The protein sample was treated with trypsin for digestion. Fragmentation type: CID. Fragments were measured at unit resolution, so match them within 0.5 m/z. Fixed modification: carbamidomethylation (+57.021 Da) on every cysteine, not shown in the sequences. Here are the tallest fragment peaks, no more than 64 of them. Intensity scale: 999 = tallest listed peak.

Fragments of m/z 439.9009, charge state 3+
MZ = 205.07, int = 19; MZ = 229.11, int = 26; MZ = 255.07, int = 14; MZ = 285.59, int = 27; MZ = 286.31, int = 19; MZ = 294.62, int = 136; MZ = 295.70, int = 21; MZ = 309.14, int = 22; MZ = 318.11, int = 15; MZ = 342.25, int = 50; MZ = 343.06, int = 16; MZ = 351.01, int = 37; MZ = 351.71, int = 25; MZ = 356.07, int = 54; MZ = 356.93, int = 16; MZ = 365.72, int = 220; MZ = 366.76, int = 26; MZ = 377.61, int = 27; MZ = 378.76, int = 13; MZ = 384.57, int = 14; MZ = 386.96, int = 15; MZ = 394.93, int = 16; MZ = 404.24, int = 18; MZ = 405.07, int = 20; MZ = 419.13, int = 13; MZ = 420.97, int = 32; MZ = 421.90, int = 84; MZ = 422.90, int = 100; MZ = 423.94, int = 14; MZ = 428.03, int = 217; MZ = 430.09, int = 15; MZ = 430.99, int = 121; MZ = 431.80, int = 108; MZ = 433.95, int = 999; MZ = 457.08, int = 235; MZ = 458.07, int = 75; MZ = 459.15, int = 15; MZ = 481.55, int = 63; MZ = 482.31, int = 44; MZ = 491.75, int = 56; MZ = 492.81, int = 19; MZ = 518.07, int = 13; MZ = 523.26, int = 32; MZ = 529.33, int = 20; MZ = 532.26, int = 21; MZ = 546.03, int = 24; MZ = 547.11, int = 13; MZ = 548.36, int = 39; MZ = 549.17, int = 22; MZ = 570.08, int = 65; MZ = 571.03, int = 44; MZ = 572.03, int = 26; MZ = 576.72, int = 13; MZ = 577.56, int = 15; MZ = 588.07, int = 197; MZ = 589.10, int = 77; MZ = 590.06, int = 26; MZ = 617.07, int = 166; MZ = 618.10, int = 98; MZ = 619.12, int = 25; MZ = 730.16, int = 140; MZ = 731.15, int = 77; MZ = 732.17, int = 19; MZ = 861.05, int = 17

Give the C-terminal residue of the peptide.
Histidine, H.

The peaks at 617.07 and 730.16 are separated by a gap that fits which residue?
That is a gap of 113.09, so it matches leucine or isoleucine (L/I) (residue mass 113.08).

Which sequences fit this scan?
FGIVEALMTTVH
Chance of being right: 99%

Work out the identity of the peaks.
y3 = 356.07, y4 = 457.08, y4^2 = 229.11, y5 = 588.07, y5^2 = 294.62, y6^2 = 351.01, b5 = 546.03, b6 = 617.07, b6^2 = 309.14, b7 = 730.16, b7^2 = 365.72, b8^2 = 430.99, b9^2 = 481.55, b10^2 = 532.26, y5-18 = 570.08, parent-18^3 = 433.95, y3+i = 356.93, y4+i = 458.07, y5+i = 589.10, b7+i = 731.15

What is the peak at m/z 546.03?
Peak m/z 546.03 -> b5: the first 5 residues (FGIVE), charge 1+.

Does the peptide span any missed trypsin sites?
No missed sites.